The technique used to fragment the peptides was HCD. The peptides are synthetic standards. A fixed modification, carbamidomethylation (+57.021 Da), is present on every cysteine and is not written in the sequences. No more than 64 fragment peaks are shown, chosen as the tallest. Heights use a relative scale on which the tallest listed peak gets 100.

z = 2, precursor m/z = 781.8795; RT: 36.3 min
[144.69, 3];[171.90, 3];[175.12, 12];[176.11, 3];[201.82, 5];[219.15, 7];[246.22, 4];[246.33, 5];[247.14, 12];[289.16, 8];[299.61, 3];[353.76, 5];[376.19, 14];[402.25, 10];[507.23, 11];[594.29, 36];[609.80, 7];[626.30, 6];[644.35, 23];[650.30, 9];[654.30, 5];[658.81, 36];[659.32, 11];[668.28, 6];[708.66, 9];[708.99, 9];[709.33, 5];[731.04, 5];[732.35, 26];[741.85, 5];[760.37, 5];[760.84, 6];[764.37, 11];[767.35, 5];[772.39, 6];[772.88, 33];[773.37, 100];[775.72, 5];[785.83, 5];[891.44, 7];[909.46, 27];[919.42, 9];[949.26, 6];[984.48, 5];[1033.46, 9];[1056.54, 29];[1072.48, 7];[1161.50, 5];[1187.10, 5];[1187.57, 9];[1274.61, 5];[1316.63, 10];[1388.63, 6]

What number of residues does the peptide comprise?
Number of residues: 12.

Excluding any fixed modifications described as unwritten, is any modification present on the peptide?
No, nothing to report.

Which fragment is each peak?
773.37: prec-NH3++
658.81: y10++
594.29: y9++
772.88: prec-H2O++
1056.54: y8+
909.46: y7+
732.35: y11++
644.35: y5+
376.19: b3+
175.12: y1+
247.14: b2+
507.23: b4+
764.37: y6-NH3+
1316.63: y10+
402.25: y3+
919.42: b7+
650.30: y10-NH3++
1187.57: y9+
1033.46: b8+
289.16: y2+
219.15: a2+
1388.63: b11+
626.30: a5+
1161.50: b9+
654.30: b5+
1274.61: b10+

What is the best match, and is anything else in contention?
#1 VFEMFQHNQLNR [99%]

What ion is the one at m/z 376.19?
That's b3+ at m/z 376.19, in other words the first 3 residues (VFE), charge 1+.

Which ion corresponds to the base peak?
That peak, m/z 773.37, is prec-NH3++: the whole peptide after loss of ammonia.

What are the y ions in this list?
y1, y2, y3, y5, y7, y8, y9, y10 and y11.